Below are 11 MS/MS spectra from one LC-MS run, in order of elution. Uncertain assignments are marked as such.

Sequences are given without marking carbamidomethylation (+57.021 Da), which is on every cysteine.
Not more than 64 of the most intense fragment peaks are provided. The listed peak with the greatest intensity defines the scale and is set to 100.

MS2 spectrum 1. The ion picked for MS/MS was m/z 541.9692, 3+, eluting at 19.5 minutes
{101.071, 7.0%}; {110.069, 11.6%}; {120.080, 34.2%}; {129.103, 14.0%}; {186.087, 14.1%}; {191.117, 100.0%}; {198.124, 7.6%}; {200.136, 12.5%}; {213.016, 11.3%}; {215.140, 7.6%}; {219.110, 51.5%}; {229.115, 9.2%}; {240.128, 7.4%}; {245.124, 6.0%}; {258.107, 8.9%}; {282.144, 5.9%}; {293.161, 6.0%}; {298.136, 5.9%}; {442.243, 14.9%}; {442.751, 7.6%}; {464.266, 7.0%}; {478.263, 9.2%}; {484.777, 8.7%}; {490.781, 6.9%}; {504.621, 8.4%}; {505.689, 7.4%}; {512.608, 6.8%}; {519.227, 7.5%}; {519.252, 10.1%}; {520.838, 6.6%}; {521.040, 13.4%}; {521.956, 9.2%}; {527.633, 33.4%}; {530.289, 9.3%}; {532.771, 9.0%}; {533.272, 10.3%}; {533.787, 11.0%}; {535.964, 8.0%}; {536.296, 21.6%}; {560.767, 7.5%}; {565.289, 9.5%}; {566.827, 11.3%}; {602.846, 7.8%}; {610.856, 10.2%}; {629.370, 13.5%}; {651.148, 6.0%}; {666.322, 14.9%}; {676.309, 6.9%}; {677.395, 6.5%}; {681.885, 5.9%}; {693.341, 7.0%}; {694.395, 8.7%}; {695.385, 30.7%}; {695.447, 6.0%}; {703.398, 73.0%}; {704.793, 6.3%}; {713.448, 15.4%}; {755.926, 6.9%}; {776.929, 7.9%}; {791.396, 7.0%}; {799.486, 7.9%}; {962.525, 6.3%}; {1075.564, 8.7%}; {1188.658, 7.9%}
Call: AFGQAK(+43.01)HQPTAIIAK
Confidence: less likely, 35%
Runners-up: another sequence or form (more likely than not, 65%)
Peak identities: 101.071 is immonium Q | 110.069 is immonium H | 120.080 is immonium F | 129.103 is y1-18 | 186.087 is internal GQ | 191.117 is a2 | 200.136 is y2-18 | 219.110 is b2 | 535.964 is precursor-18^3+ | 536.296 is precursor-17^3+ | 566.827 is y10-17^2+ | 610.856 is y11^2+ | 694.395 is y13-18^2+ | 695.447 is y7-18 | 703.398 is y13^2+ | 713.448 is y7 | 776.929 is y14^2+

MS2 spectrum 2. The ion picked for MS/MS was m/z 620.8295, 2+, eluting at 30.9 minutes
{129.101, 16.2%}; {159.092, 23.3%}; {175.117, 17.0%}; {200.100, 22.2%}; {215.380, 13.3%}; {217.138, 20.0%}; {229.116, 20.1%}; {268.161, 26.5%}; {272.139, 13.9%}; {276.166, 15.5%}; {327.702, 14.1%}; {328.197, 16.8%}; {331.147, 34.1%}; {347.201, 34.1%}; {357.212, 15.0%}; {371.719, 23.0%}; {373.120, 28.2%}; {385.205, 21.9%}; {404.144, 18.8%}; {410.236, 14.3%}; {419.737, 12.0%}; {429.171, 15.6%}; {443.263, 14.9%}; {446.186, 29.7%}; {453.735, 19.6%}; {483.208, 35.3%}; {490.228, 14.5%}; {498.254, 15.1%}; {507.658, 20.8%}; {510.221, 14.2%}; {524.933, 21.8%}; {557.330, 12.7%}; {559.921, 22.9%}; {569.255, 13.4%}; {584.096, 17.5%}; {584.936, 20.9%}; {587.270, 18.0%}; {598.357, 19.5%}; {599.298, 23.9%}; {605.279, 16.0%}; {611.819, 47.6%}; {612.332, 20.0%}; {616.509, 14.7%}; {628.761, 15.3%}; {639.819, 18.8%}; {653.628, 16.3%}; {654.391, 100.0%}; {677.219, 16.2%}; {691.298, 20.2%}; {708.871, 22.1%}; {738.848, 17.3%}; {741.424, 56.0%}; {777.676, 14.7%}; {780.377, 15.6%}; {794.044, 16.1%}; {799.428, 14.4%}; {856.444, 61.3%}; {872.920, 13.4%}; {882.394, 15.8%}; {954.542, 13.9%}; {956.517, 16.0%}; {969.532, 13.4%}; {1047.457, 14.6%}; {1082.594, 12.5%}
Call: (+43.01)-LDIDSPPITAR
Confidence: highly likely, 85%
Runners-up: another sequence or form (less likely, 15%)
PTMs: carbamylation on the N-terminus | Taxon: Homo sapiens | Order taken from the database: L1-D2, P7-I8, T9-A10
Peak identities: 129.101 is a1 | 175.117 is y1 | 327.702 is y6^2+ | 347.201 is y3 | 357.212 is a3 | 385.205 is b3 | 443.263 is y4-17 | 557.330 is y5 | 569.255 is b5-18 | 587.270 is b5 | 611.819 is precursor-18^2+ | 654.391 is y6 | 741.424 is y7 | 856.444 is y8 | 969.532 is y9

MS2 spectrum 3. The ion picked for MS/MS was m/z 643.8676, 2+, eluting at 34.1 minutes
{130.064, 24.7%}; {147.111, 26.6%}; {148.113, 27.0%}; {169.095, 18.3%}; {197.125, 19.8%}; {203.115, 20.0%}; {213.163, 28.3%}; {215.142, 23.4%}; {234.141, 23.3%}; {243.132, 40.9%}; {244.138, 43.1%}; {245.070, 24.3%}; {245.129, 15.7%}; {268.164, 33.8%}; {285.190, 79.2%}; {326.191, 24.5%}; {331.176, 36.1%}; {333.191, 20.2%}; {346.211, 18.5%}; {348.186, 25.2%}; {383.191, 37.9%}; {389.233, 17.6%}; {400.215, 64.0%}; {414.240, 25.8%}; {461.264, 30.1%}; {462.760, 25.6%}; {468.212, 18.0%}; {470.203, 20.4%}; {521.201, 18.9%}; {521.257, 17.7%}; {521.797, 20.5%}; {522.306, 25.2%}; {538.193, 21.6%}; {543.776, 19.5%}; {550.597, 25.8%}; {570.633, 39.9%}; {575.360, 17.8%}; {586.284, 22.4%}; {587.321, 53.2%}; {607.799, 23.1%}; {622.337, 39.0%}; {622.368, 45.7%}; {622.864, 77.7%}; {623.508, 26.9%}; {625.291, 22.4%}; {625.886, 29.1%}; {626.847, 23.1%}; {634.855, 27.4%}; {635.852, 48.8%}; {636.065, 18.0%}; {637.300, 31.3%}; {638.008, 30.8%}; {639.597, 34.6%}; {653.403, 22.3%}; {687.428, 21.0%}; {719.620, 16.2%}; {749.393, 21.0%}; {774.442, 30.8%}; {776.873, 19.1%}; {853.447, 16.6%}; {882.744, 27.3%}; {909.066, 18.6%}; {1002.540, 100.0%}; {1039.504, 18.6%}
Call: LK(+43.01)DLEALLNSK
Confidence: highly likely, 90%
PTMs: carbamylation on K2 | Taxon: Homo sapiens | Order taken from the database: E5-L7
Peak identities: 147.111 is y1 | 234.141 is y2 | 268.164 is b2-17 | 285.190 is b2 | 348.186 is y3 | 383.191 is b3-17 | 400.215 is b3 | 461.264 is y4 | 587.321 is y10^2+ | 634.855 is precursor-18^2+ | 774.442 is y7 | 1002.540 is y9

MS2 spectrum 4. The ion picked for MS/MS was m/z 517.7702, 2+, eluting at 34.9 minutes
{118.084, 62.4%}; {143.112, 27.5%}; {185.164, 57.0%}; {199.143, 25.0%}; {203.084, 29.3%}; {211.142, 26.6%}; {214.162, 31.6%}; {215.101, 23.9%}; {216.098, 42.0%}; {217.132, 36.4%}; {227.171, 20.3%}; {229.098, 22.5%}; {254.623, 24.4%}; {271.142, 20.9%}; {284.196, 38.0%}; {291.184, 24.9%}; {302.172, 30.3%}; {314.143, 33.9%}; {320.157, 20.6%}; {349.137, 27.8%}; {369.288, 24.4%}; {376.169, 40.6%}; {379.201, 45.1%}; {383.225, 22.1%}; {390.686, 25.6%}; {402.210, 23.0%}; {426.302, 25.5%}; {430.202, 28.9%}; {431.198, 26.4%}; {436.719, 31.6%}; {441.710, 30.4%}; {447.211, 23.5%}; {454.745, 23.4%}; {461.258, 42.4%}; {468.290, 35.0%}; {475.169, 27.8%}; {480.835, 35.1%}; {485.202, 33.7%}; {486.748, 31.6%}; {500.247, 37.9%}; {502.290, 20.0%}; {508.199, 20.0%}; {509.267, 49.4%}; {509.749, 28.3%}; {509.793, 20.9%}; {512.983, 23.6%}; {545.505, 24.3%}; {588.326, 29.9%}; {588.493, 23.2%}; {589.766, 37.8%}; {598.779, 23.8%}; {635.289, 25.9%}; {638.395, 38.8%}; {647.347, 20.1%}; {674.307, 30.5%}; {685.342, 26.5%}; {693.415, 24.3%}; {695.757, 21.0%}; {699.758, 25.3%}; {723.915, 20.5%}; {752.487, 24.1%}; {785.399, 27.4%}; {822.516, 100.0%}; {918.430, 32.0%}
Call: PMFIVNTNV
Confidence: less likely, 35%
Runners-up: another sequence or form (more likely than not, 65%)
Peak identities: 215.101 is y2-17 | 229.098 is b2 | 376.169 is b3 | 447.211 is y4 | 509.267 is precursor-17^2+ | 588.326 is b5 | 685.342 is b6-17 | 785.399 is b7-18

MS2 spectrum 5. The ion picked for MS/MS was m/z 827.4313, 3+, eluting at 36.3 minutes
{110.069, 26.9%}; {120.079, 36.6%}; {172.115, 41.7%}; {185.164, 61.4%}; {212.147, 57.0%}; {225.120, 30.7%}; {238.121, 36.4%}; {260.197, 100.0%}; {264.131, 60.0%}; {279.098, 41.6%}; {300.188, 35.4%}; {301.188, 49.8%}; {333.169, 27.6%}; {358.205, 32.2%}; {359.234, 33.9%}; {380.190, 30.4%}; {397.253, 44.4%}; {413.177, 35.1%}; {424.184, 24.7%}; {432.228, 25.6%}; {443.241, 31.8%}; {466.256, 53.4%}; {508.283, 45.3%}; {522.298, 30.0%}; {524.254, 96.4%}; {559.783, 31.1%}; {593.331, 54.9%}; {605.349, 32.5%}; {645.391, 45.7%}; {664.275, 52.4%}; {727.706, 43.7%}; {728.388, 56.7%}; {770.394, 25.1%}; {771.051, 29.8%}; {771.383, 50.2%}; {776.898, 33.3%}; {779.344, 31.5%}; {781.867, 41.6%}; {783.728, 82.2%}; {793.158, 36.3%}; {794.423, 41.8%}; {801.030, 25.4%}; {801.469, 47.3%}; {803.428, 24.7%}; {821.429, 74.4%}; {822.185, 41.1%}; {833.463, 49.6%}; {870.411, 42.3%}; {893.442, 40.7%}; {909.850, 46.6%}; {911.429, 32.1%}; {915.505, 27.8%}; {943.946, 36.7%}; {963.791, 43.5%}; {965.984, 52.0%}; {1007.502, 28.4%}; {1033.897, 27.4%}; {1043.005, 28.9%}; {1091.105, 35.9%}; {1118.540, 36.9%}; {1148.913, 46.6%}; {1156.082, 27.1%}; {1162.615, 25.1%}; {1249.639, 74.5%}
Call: AVEHLDDLPGALSELSDLHAHKL
Confidence: almost certain, 99%
PTMs: none | Taxon: Bos taurus | Order taken from the database: A1-E3, H4-L5, D7-L8, P9-G10, E14-S16, D17-L18, H19-A20, K22-L23
Peak identities: 110.069 is immonium H | 260.197 is y2 | 333.169 is b6^2+ | 380.190 is internal EHL | 397.253 is y3 | 508.283 is y9-18^2+ | 524.254 is b10^2+ | 559.783 is b11^2+ | 605.349 is y5 | 727.706 is y20^3+ | 794.423 is y15^2+ | 821.429 is precursor-18^3+ | 833.463 is y7 | 893.442 is b8 | 965.984 is y18^2+ | 1118.540 is b11 | 1162.615 is y10 | 1249.639 is y11

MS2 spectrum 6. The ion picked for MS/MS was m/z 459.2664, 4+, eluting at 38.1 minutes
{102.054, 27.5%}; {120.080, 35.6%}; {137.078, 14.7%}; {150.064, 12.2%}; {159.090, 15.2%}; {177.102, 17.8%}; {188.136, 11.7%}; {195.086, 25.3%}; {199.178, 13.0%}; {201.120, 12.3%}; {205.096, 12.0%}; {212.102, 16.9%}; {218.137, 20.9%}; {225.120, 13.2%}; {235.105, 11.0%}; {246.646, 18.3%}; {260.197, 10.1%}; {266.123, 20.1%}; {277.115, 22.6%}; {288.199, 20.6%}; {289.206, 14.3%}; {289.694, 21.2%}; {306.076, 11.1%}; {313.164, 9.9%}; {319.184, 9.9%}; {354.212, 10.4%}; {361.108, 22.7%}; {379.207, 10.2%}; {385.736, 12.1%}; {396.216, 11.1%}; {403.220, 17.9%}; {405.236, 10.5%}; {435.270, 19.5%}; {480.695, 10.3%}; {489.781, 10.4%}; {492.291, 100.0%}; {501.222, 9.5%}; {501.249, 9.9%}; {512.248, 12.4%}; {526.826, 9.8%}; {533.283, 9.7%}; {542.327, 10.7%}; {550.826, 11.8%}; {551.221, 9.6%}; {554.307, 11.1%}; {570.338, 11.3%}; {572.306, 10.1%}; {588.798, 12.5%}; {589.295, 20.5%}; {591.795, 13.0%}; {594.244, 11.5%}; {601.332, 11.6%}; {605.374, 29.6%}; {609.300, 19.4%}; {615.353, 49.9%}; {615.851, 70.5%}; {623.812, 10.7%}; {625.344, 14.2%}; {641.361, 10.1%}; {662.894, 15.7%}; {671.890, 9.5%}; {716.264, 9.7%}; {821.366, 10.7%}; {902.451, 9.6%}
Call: not identified

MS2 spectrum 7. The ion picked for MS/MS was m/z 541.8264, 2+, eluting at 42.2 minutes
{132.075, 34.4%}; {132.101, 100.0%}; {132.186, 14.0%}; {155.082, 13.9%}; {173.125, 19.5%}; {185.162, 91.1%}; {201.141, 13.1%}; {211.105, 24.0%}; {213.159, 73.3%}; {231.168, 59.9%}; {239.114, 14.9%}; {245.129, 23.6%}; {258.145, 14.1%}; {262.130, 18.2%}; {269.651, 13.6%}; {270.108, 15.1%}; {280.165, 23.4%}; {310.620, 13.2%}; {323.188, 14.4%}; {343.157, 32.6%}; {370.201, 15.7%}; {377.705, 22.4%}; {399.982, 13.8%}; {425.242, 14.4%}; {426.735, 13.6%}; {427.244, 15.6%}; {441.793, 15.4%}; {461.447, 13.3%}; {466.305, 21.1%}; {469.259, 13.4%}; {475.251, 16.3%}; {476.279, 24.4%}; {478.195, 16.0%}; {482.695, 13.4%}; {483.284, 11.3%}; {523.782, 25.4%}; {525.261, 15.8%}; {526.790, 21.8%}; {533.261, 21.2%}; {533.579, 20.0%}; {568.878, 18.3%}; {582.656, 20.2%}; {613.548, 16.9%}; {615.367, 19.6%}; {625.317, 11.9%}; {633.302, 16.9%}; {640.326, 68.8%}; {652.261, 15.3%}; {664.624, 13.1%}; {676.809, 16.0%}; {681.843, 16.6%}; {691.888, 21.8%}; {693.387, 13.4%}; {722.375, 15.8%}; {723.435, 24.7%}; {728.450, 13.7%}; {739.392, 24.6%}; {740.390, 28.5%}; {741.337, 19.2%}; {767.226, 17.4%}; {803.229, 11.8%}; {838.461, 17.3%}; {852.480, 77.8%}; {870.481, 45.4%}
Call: VLPSIVNEVL
Confidence: about even, 50%
Runners-up: another sequence or form (about even, 50%)
Peak identities: 132.101 is y1 | 185.162 is a2 | 213.159 is b2 | 231.168 is y2 | 343.157 is internal VNE | 640.326 is internal PSIVNE | 723.435 is b7 | 852.480 is b8 | 870.481 is y8

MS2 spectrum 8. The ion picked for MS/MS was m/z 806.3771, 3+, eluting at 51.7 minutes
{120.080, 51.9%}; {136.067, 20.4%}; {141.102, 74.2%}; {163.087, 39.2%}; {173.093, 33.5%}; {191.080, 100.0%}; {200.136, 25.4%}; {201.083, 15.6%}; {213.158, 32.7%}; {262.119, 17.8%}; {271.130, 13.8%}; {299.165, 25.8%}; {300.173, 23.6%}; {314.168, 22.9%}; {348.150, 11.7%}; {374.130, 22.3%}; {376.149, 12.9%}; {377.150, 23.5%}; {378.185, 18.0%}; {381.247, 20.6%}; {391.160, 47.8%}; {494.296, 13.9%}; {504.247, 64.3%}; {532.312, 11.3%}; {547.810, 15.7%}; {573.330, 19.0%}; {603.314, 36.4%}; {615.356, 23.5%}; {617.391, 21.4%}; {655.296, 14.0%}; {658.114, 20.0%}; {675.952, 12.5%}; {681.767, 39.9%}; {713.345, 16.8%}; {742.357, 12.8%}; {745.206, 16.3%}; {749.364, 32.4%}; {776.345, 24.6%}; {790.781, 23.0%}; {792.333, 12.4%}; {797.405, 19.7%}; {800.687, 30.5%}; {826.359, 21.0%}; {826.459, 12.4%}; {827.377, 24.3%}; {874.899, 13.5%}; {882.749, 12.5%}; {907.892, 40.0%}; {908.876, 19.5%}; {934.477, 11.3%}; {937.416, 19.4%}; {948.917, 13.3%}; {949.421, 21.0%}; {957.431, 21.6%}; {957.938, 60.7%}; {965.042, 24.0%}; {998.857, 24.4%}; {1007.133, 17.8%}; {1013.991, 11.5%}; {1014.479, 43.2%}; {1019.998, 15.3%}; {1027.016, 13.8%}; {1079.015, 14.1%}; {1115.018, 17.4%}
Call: (+43.01)-FAELVYTGFWHSPECEFVR
Confidence: about even, 40%
Runners-up: another sequence or form (about even, 60%)
Peak identities: 120.080 is immonium F | 163.087 is a1 | 191.080 is b1 | 262.119 is b2 | 314.168 is internal AEL | 391.160 is b3 | 504.247 is b4 | 603.314 is b5 | 800.687 is precursor-17^3+ | 826.359 is y13^2+ | 907.892 is y14^2+ | 948.917 is y15-17^2+ | 949.421 is y15-17^2+ isotope | 957.431 is y15^2+ | 1013.991 is y16^2+

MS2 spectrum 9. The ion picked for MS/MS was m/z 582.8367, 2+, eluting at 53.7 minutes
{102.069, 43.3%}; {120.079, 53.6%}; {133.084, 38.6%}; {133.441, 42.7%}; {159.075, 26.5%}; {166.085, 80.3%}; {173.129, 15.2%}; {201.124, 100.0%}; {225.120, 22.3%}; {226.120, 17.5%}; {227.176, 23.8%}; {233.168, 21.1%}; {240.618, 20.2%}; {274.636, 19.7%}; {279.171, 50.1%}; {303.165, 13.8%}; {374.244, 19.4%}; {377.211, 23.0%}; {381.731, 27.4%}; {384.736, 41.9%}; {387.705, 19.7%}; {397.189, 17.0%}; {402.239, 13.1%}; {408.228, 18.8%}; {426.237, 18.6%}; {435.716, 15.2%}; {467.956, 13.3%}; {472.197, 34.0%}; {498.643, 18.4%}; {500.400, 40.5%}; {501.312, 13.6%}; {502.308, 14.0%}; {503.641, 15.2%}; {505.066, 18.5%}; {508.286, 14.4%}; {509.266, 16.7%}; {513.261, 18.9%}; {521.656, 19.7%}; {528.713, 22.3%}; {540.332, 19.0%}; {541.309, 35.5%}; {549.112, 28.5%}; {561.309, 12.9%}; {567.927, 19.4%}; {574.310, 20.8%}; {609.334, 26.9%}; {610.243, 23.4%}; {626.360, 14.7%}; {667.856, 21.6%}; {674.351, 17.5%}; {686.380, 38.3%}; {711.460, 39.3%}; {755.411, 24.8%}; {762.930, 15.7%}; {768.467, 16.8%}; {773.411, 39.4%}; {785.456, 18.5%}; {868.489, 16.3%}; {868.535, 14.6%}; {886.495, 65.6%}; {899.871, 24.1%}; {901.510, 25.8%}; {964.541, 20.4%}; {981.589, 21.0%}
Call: VTPQSLFILF
Confidence: almost certain, 99%
PTMs: none | Taxon: Homo sapiens | Order taken from the database: V1-T2, P3-Q4, L6-F7
Peak identities: 120.079 is immonium F | 166.085 is y1 | 173.129 is a2 | 201.124 is b2 | 279.171 is y2 | 426.237 is b4 | 513.261 is b5 | 574.310 is precursor-17^2+ | 686.380 is internal PQSLFI | 755.411 is b7-18 | 773.411 is b7 | 868.489 is b8-18 | 886.495 is b8 | 964.541 is y8

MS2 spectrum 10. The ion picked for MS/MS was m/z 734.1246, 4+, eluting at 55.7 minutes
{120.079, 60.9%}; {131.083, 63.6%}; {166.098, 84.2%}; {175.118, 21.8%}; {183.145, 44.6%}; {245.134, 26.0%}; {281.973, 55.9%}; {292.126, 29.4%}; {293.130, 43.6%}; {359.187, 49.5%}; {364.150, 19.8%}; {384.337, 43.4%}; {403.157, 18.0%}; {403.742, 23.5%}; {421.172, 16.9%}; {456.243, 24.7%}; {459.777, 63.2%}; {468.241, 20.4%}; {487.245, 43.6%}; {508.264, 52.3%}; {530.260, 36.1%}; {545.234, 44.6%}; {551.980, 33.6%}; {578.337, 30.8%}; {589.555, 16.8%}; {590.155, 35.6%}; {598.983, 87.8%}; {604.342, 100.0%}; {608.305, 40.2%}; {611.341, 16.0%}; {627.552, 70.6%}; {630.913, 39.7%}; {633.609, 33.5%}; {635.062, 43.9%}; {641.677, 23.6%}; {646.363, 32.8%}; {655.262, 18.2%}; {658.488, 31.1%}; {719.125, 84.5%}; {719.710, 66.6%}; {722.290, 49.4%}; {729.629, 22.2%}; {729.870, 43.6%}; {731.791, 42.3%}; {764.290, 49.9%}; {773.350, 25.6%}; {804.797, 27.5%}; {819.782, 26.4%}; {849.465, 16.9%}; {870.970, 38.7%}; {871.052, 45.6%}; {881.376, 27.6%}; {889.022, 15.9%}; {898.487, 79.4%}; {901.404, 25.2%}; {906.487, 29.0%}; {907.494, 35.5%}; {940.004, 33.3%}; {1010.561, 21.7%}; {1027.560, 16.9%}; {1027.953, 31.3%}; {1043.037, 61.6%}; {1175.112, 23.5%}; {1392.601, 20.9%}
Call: FGSEFSPELQASFQK(+43.01)VVTGVANALAHR
Confidence: less likely, 30%
Runners-up: another sequence or form (more likely than not, 70%)
Peak identities: 120.079 is immonium F | 175.118 is y1 | 292.126 is b3 | 403.157 is b4-18 | 421.172 is b4 | 604.342 is y12^2+ | 655.262 is b6 | 729.870 is precursor-17^4+ | 870.970 is y16^2+ | 906.487 is y17^2+ | 1175.112 is y22-17^2+

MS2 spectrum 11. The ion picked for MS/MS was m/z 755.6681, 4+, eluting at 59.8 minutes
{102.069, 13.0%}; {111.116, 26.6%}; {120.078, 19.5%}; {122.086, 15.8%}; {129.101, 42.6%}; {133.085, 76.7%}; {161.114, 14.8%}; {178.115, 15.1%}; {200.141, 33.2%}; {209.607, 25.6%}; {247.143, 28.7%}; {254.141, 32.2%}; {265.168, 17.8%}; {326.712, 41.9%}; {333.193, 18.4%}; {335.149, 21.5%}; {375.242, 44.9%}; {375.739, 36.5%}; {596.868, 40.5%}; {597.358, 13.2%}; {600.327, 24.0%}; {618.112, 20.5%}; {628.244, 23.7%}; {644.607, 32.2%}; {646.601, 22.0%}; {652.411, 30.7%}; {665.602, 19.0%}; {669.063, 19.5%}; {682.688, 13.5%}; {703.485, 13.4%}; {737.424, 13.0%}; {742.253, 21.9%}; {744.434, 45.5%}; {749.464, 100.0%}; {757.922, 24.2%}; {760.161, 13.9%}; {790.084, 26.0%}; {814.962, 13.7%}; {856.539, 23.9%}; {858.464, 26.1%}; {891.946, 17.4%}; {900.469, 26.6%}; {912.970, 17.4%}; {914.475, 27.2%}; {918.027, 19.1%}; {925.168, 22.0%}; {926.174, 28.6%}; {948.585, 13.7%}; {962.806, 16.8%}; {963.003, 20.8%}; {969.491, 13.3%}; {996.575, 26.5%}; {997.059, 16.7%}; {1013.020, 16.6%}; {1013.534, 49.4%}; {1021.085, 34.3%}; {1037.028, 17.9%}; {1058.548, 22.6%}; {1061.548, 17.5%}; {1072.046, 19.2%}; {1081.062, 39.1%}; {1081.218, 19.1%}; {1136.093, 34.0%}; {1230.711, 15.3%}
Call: unidentified

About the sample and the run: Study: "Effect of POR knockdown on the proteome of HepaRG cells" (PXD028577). The sample was obtained from Homo sapiens. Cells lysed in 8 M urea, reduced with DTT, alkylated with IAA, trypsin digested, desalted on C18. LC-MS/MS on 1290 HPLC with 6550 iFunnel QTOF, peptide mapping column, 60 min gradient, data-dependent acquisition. The peptides come from proteins digested with trypsin. The experiment used 6550 iFunnel Q-TOF LC/MS as its mass spectrometer.